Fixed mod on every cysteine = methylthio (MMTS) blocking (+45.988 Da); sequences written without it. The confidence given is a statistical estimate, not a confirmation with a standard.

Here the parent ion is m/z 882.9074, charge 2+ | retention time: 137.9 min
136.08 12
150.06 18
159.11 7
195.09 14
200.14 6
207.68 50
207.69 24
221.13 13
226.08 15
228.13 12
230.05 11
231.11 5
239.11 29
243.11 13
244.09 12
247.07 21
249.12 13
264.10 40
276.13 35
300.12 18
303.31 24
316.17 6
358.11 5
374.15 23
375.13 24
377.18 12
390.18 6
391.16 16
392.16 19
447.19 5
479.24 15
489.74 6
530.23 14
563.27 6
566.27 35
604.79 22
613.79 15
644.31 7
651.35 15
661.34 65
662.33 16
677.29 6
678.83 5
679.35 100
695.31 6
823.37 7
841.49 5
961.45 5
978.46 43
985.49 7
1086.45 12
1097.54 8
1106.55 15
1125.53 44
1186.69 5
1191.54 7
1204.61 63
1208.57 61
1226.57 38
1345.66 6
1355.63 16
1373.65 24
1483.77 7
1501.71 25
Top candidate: NLNHSLPSDFTFQNM (99%)
Modifications: none
Chemical formula: C77H113N21O25S
Monoisotopic mass: 1763.7937 Da
Precursor error: +3.7 ppm
Intensity explained: 68%
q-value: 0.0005
Assignments:
- 679.35: b6+
- 661.34: b6-H2O+
- 1208.57: b11-H2O+
- 1125.53: b10+
- 978.46: b9+
- 264.10: y2+
- 1226.57: b11+
- 276.13: int(FQ)
- 566.27: b5+
- 1501.71: b13+
- 1373.65: b12+
- 375.13: y3-NH3+
- 374.15: y3-H2O+
- 604.79: b11-H2O++
- 247.07: y2-NH3+
- 392.16: y3+
- 300.12: int(PSD)
- 150.06: y1+
- 1355.63: b12-H2O+
- 651.35: a6+
- 613.79: b11++
- 479.24: b4+
- 249.12: int(FT)
- 221.13: int(FT-CO)
- 243.11: int(QN)
- 1086.45: y9+
- 228.13: b2+
- 377.18: int(TFQ)
- 1097.54: a10+
- 1345.66: a12+
- 563.27: b10++
- 390.18: int(FQN)
- 489.74: b9++
- 200.14: a2+
- 231.11: int(FT-H2O)
- 447.19: int(PSDF)

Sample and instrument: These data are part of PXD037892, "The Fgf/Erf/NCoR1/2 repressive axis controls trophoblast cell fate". The sample comes from Mus musculus. Conditions of this sample: strain: TSGFP trophoblast stem cell line; material: trophoblast stem cells; genotype: Tbl1x-3xFlag overexpression; treatment: PD0325901; dose: 3 µM; extract: anti-FLAG co-immunoprecipitation of nuclear extract, on-bead digest; method: Q Exactive HF. Enzyme: trypsin. Fragmentation type: HCD.